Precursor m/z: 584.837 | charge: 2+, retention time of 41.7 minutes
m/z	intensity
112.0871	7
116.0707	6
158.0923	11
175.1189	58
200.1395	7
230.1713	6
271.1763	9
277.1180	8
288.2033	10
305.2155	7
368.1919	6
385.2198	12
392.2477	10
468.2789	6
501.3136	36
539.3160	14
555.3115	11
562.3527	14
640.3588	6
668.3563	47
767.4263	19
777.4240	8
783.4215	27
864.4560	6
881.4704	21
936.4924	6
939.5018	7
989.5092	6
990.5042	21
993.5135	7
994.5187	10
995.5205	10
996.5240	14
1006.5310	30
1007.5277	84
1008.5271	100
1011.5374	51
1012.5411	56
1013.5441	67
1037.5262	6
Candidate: [TMTpro]-SFEVNLR
Confidence: 0.99
Modified residues: a TMTpro tag on the N-terminus
Elemental formula: C46[13C]7H86N12[15N]2O15
Explained intensity: 33%
Bonds covered: 6 of 6
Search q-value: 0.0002
Protein: L-xylulose reductase (DCXR, Q7Z4W1)
Protein positions: 103-109
Organism: Homo sapiens
Stretches of unproven order: none
Peaks accounted for: 175.1189 = y1 | 668.3563 = b3 | 501.3136 = y4 | 881.4704 = b5 | 767.4263 = b4 | 539.3160 = b2 | 385.2198 = y3-NH3 | 158.0923 = y1-NH3 | 392.2477 = b1 | 288.2033 = y2 | 271.1763 = y2-NH3 | 777.4240 = y6 | 305.2155 = cleaved tag | 112.0871 = imm(R-NH3) | 640.3588 = a3

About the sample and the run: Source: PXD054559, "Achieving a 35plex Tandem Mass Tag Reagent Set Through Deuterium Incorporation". Species: Homo sapiens. Digestion enzyme: trypsin. Fragmentation used: HCD.